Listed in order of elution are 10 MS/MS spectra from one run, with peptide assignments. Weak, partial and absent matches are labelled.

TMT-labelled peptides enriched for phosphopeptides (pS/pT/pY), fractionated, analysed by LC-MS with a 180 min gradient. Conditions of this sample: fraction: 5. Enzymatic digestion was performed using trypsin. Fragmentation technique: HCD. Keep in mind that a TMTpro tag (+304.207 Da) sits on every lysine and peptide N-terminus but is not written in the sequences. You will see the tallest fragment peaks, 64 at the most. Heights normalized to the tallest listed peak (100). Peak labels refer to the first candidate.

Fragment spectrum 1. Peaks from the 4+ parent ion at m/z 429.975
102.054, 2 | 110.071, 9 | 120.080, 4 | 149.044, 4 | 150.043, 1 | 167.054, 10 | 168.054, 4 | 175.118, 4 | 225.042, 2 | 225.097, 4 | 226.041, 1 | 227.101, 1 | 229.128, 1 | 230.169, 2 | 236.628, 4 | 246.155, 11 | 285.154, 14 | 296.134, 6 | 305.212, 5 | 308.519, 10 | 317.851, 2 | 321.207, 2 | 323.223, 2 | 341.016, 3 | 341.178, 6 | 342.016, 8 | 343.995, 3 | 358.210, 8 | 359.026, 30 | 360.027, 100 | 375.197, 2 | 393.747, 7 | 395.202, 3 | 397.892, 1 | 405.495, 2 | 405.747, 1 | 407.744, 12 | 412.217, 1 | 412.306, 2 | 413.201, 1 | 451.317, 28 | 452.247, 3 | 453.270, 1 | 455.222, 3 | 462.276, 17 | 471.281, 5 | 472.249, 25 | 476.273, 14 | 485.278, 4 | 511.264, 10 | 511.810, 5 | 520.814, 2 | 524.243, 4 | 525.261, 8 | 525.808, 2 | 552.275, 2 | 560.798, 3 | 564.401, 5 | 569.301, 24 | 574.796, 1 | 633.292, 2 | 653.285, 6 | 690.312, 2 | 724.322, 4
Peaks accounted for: 175.12 = y1 +R, 246.16 = y2 +A, 375.20 = y3 +E, 472.25 = y4 +P, 236.63 = y4^2, 569.30 = y5 +P, 285.15 = y5^2, 525.26 = b6^2, 574.80 = b7^2 +V, 229.13 = y2-17, 455.22 = y4-17, 552.28 = y5-17, 358.21 = b4-98^2, 407.74 = b5-98^2, 476.27 = b6-98^2, 525.81 = b7-98^2, 102.05 = imm(E), 110.07 = imm(H), 305.21 = tag ion
Proposed sequence: NRAS(ph)VHVPPEAR
Confidence in the match: very likely, 95%
Other candidates: -

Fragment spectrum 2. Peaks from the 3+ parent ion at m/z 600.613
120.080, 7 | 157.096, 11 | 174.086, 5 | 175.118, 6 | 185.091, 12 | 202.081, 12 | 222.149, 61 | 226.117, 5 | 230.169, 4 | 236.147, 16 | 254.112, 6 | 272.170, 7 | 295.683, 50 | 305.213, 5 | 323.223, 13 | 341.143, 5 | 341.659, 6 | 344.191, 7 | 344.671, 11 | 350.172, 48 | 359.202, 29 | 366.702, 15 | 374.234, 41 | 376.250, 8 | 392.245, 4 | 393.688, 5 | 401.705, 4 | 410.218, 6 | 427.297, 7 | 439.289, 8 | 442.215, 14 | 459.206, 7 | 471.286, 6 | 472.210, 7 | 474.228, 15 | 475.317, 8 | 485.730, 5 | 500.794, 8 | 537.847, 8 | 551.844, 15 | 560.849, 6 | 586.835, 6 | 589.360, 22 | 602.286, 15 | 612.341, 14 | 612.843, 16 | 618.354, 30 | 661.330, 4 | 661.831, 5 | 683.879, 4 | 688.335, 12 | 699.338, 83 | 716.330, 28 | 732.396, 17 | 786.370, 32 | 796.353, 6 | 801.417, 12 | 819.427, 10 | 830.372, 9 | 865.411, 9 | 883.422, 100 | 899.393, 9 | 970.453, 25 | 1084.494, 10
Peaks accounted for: 175.12 = y1 +R, 272.17 = y2 +P, 359.20 = y3 +S, 474.23 = y4 +D, 602.29 = y5 +Q, 699.34 = y6 +P, 350.17 = y6^2, 786.37 = y7 +S, 393.69 = y7^2, 883.42 = y8 +P, 442.22 = y8^2, 970.45 = y9 +S, 485.73 = y9^2, 1084.49 = y10 +N, 472.21 = b1 +S(ph), 716.33 = b3 +PF, 830.37 = b4 +N, 341.66 = y6-17^2, 865.41 = y8-18, 471.29 = b2-98, 618.35 = b3-98, 732.40 = b4-98, 819.43 = b5-98, 899.39 = b5-18, 688.34 = a3, 157.10 = int(SP-28), 174.09 = int(NS-28), 185.09 = int(SP), 202.08 = int(NS), 226.12 = int(PQ), 341.14 = int(PQD), 120.08 = imm(F), 305.21 = tag ion
Proposed sequence: S(ph)PFNSPSPQDSPR
Confidence in the match: near certain, 99%
Other candidates: -

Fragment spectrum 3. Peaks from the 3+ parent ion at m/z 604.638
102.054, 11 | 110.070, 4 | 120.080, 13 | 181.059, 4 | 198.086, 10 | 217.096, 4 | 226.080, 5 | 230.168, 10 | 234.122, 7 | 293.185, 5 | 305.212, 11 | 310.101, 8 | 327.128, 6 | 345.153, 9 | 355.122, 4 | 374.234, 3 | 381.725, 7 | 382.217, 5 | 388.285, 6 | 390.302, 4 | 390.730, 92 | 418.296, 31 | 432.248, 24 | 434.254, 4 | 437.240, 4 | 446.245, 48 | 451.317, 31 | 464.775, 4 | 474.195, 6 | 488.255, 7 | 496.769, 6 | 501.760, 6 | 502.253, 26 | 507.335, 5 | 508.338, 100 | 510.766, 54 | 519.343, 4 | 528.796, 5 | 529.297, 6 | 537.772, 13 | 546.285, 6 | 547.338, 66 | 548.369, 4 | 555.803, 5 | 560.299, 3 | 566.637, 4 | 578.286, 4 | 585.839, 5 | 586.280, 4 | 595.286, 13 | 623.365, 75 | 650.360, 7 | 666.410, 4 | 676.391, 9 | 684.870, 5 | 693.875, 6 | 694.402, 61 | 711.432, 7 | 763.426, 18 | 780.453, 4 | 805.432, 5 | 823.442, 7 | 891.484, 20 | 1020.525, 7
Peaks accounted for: 451.32 = y1 +K, 694.40 = y4 +DGA, 418.30 = b1 +L, 547.34 = b2 +E, 676.39 = y4-18, 390.30 = a1, 519.34 = a2, 102.05 = imm(E), 305.21 = tag ion
Proposed sequence: LEEIT(ph)M(ox)DGAK via the M+1 peak
Confidence in the match: toss-up, 50%
Other candidates: S(ph)SVTETEADGK (long shot, 10%); LEELT(ph)M(ox)DGAK via the M+1 peak (long shot, 5%)

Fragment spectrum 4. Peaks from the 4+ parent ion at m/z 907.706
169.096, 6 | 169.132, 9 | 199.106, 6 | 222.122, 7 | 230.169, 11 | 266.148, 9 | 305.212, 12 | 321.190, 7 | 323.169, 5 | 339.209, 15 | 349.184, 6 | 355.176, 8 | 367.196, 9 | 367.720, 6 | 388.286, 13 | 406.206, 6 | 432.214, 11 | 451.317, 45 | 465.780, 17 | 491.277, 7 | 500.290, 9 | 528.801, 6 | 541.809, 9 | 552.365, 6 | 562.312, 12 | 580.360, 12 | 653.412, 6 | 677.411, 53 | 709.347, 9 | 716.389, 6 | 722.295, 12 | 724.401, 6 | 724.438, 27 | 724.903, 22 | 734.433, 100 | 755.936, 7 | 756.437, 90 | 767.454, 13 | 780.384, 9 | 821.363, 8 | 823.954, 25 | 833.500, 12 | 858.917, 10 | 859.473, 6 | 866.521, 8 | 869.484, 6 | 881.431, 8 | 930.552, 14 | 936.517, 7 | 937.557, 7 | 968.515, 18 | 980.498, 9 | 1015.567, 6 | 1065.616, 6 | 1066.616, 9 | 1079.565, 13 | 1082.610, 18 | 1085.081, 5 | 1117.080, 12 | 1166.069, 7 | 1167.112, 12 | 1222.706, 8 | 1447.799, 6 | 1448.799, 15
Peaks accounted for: 451.32 = y1 +K, 580.36 = y2 +E, 677.41 = y3 +P, 339.21 = y3^2, 734.43 = y4 +G, 367.72 = y4^2, 833.50 = y5 +V, 930.55 = y6 +P, 465.78 = y6^2, 491.28 = b2 +GE, 562.31 = b3 +A, 709.35 = b4 +M(ox), 780.38 = b5 +A, 881.43 = b6 +T, 980.50 = b7 +V, 1079.57 = b8 +V, 756.44 = b9^2 +K, 869.48 = b11^2 +PE, 1166.07 = b16^2, 500.29 = y7-98^2, 716.39 = b5-64, 1015.57 = b8-64, 968.52 = b13-98^2, 1117.08 = b16-98^2, 169.10 = int(PA), 305.21 = tag ion
Proposed sequence: GEAM(ox)ATVVKPEES(ph)PAEVTS(ph)PVGPEK
Confidence in the match: near certain, 98%
Other candidates: -

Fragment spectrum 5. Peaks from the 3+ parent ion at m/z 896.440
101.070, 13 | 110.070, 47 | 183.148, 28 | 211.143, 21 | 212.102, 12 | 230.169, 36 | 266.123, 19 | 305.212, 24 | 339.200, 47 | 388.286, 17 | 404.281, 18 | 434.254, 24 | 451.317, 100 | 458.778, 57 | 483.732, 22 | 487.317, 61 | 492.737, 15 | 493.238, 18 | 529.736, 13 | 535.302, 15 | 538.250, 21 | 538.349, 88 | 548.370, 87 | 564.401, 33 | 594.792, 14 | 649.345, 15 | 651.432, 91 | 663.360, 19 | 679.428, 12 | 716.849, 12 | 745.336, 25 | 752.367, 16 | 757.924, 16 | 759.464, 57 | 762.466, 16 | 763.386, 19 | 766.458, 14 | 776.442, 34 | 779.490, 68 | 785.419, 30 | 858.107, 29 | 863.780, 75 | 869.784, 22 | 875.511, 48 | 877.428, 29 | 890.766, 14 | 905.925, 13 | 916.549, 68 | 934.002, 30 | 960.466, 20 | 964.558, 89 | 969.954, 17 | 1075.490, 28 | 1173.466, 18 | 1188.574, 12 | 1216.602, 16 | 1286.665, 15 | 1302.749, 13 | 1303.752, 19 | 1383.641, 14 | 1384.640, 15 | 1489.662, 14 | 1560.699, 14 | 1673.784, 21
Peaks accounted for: 451.32 = y1 +K, 538.35 = y2 +S, 651.43 = y3 +L, 779.49 = y4 +Q, 916.55 = y5 +H, 458.78 = y5^2, 757.92 = y11^2, 434.25 = b1 +E, 535.30 = b2 +T, 649.35 = b3 +N, 763.39 = b4 +N, 877.43 = b5 +N, 1173.47 = b7 +T(ph)D, 1075.49 = b16^2, 762.47 = y4-17, 960.47 = b6-98, 1188.57 = b8-98, 1489.66 = b11-98, 1560.70 = b12-98, 1673.78 = b13-98, 905.93 = b14-98^2, 969.95 = b15-98^2, 863.78 = p-98^3, 890.77 = p-17^3, 266.12 = int(HQ), 101.07 = imm(Q), 110.07 = imm(H), 305.21 = tag ion
Proposed sequence: ETNNNT(ph)DLGEDAIHQLSK
Confidence in the match: near certain, 98%
Other candidates: -

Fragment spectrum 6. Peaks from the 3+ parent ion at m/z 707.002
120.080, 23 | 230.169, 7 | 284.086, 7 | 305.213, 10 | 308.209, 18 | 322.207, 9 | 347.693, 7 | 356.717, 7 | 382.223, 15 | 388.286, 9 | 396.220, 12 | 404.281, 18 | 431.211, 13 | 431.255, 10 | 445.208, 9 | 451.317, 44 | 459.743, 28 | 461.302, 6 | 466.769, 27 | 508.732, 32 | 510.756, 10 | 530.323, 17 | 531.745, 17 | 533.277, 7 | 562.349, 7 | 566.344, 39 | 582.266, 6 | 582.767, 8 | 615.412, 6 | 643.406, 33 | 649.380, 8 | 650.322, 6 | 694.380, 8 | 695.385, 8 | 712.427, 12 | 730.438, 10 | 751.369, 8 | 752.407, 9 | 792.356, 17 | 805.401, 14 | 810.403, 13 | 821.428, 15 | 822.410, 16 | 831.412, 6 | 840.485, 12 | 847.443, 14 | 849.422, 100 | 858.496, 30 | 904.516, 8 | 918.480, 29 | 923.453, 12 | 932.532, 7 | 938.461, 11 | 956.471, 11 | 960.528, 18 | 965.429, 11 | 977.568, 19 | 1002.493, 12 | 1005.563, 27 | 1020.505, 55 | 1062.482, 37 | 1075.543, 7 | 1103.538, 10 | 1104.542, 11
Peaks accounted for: 451.32 = y1 +K, 566.34 = y2 +D, 695.39 = y3 +E, 752.41 = y4 +G, 508.73 = y6^2 +PS(ph), 582.27 = y7^2 +F, 404.28 = b1 +V, 461.30 = b2 +G, 956.47 = b6, 1103.54 = b7 +F, 821.43 = y5-98, 918.48 = y6-98, 459.74 = y6-98^2, 533.28 = y7-98^2, 530.32 = b3-98, 643.41 = b4-98, 730.44 = b5-98, 810.40 = b5-18, 858.50 = b6-98, 938.46 = b6-18, 1005.56 = b7-98, 1075.54 = a7, 120.08 = imm(F), 305.21 = tag ion, 582.77 = y7^2 isotope, 1104.54 = b7 isotope
Proposed sequence: VGS(ph)LSQFPS(ph)GEDK
Confidence in the match: near certain, 99%
Other candidates: -

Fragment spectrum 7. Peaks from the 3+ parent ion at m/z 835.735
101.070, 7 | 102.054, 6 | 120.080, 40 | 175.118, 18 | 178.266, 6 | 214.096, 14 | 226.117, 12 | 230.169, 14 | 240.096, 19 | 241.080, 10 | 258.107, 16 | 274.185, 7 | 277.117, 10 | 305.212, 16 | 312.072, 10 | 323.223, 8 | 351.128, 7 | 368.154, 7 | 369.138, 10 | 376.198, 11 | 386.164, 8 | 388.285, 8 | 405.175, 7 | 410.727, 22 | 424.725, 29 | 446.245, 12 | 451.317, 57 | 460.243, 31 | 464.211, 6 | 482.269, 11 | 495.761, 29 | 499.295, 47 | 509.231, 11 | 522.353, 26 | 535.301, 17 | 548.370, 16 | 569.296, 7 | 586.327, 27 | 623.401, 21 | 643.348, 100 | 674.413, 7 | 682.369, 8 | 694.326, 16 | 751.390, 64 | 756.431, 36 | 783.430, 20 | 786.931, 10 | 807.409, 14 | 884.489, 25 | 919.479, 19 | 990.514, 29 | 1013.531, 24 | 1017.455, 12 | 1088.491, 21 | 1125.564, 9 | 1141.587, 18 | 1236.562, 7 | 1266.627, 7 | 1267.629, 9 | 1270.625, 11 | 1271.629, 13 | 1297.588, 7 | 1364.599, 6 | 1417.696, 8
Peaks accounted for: 175.12 = y1 +R, 274.19 = y2 +V, 499.30 = y4 +PQ, 586.33 = y5 +S, 643.35 = y6 +G, 756.43 = y7 +L, 884.49 = y8 +Q, 1013.53 = y9 +E, 1141.59 = y10 +Q, 1270.63 = y11 +E, 1417.70 = y12 +F, 535.30 = b2 +TE, 682.37 = b3 +F, 1017.46 = b6 +S(ph)PA, 1088.49 = b7 +A, 1364.60 = b9 +FE, 482.27 = y4-17, 569.30 = y5-17, 751.39 = b4-98, 919.48 = b6-98, 990.51 = b7-98, 1266.63 = b9-98, 226.12 = int(PQ), 240.10 = int(EQ-18), 258.11 = int(EQ), 277.12 = int(EF), 368.15 = int(QEQ-18), 386.16 = int(QEQ), 405.18 = int(FEQ), 101.07 = imm(Q), 102.05 = imm(E), 120.08 = imm(F), 305.21 = tag ion, 1267.63 = b9-98 isotope, 1271.63 = y11 isotope
Proposed sequence: TEFS(ph)PAAFEQEQLGSPQVR
Confidence in the match: near certain, 99%
Other candidates: -

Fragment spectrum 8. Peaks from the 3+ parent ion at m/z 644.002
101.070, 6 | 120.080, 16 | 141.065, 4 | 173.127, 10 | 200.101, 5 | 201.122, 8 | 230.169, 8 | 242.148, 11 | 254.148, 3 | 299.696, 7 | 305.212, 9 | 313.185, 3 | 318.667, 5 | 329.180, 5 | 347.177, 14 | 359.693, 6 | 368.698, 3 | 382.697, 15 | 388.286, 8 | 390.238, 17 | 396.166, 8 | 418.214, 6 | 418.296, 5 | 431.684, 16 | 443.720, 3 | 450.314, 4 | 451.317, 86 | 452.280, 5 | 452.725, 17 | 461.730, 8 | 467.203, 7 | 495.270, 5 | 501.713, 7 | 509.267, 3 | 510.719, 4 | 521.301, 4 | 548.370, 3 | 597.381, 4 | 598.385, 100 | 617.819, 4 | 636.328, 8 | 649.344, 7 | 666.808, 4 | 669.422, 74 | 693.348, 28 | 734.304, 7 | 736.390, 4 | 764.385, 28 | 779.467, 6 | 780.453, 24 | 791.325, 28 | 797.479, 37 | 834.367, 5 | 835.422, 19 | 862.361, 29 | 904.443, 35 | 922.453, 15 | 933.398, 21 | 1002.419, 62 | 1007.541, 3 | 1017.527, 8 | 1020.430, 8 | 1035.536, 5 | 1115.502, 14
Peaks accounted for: 451.32 = y1 +K, 598.39 = y2 +F, 299.70 = y2^2, 669.42 = y3 +A, 797.48 = y4 +Q, 452.28 = b1 +F, 734.30 = b3 +S(ph)D, 791.33 = b4 +G, 862.36 = b5 +A, 933.40 = b6 +A, 1020.43 = b7 +S, 779.47 = y4-18, 780.45 = y4-17, 521.30 = b2-98, 636.33 = b3-98, 693.35 = b4-98, 764.39 = b5-98, 835.42 = b6-98, 922.45 = b7-98, 1002.42 = b7-18, 1035.54 = b8-98, 1115.50 = b8-18, 834.37 = a5, 173.13 = int(SI-28), 200.10 = int(QA), 201.12 = int(SI), 242.15 = int(IQ), 313.19 = int(IQA), 329.18 = int(SIQ), 101.07 = imm(Q), 120.08 = imm(F), 305.21 = tag ion
Proposed sequence: FS(ph)DGAASIQAFK
Confidence in the match: near certain, 98%
Other candidates: -

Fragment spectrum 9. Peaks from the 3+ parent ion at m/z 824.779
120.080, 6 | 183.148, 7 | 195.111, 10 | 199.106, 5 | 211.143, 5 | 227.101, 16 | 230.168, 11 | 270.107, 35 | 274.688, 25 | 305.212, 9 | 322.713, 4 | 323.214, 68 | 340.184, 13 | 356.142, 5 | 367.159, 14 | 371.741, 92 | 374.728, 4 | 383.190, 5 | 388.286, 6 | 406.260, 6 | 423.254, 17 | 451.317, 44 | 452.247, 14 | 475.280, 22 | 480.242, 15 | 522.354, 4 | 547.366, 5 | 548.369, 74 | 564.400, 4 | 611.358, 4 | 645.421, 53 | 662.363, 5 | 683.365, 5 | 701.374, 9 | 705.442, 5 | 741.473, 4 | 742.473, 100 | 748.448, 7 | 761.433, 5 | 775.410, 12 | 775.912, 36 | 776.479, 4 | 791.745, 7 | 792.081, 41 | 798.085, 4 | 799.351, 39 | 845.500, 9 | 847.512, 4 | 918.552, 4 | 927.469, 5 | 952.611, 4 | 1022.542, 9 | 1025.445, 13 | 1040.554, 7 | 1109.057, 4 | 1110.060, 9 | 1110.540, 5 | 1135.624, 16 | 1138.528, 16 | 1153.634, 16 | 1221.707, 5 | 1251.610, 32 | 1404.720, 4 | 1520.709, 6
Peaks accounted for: 451.32 = y1 +K, 548.37 = y2 +P, 274.69 = y2^2, 645.42 = y3 +P, 323.21 = y3^2, 742.47 = y4 +P, 371.74 = y4^2, 952.61 = y6 +PL, 1221.71 = y9 +PGD, 611.36 = y9^2, 406.26 = b1 +T, 799.35 = b4 +S(ph)PE, 1025.45 = b6 +PE, 1138.53 = b7 +L, 1251.61 = b8 +L, 1520.71 = b11 +PGD, 475.28 = b2-98, 701.37 = b4-98, 927.47 = b6-98, 1040.55 = b7-98, 1153.63 = b8-98, 1110.54 = a7, 183.15 = int(LP-28), 195.11 = int(PP), 199.11 = int(PE-28), 211.14 = int(LP), 227.10 = int(PE), 270.11 = int(PGD), 340.18 = int(PEL), 356.14 = int(EPE), 367.16 = int(PGDP), 383.19 = int(LPGD), 480.24 = int(PGDPL), 305.21 = tag ion
Proposed sequence: TS(ph)PEPELLPGDPLPPPK
Confidence in the match: near certain, 99%
Other candidates: -

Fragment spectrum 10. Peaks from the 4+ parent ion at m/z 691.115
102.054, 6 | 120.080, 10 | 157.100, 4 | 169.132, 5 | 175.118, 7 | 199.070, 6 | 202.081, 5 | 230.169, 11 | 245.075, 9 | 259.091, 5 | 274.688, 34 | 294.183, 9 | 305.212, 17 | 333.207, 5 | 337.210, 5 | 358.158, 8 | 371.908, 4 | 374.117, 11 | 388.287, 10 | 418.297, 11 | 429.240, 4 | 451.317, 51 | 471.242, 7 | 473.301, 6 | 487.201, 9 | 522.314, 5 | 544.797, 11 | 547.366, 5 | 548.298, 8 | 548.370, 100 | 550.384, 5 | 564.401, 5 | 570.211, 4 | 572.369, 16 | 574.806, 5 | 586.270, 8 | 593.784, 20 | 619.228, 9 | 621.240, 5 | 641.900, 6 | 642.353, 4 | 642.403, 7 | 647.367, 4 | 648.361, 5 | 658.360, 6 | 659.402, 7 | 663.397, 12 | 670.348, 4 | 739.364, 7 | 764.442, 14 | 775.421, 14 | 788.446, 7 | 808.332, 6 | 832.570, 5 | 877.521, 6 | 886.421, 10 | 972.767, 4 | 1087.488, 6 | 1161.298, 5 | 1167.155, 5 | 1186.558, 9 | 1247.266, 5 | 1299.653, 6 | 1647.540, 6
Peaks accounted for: 451.32 = y1 +K, 548.37 = y2 +P, 274.69 = y2^2, 663.40 = y3 +D, 764.44 = y4 +T, 877.52 = y5 +L, 788.45 = y11^2, 670.35 = b3 +VS(ph)V, 886.42 = b5 +SE, 1087.49 = b7 +SN, 1186.56 = b8 +V, 1299.65 = b9 +L, 473.30 = b2-98, 572.37 = b3-98, 659.40 = b4-98, 739.36 = b4-18, 642.35 = a3, 202.08 = int(SN), 245.08 = int(DE), 259.09 = int(EE), 358.16 = int(LDE), 374.12 = int(DEE), 471.24 = int(LLDE), 487.20 = int(LDEE), 102.05 = imm(E), 305.21 = tag ion
Proposed sequence: VS(ph)VSESNVLLDEEVLTDPK
Confidence in the match: near certain, 98%
Other candidates: -